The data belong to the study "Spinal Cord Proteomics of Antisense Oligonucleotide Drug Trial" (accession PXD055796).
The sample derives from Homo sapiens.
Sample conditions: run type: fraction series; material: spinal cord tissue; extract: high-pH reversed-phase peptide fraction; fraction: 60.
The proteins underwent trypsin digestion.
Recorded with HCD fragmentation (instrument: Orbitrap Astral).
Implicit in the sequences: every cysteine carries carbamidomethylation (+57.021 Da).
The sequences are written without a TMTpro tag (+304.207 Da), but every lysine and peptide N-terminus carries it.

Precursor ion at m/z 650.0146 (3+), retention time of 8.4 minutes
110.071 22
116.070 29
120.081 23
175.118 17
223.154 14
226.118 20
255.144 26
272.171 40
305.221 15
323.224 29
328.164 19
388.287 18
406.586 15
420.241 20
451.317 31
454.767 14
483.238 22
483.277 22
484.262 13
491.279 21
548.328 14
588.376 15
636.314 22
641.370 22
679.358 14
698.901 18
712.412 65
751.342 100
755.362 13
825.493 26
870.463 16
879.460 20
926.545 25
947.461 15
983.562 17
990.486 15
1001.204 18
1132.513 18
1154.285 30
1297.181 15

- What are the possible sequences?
  DSEDITGTLAQQLPR (99%)

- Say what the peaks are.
  175.12 is y1, 255.14 is y2-NH3, 272.17 is y2, 328.16 is int AQQ, 420.24 is b1, 454.77 is y8-H2O 2+, 483.28 is y9-H2O 2+, 636.31 is b3, 641.37 is y5, 712.41 is y6, 751.34 is b4, 825.49 is y7, 926.55 is y8, 947.46 is b6-H2O, 983.56 is y9

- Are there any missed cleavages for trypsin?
  No, none.

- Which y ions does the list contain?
  y1, y2, y5, y6, y7, y8 and y9.

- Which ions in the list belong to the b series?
  b1, b3 and b4.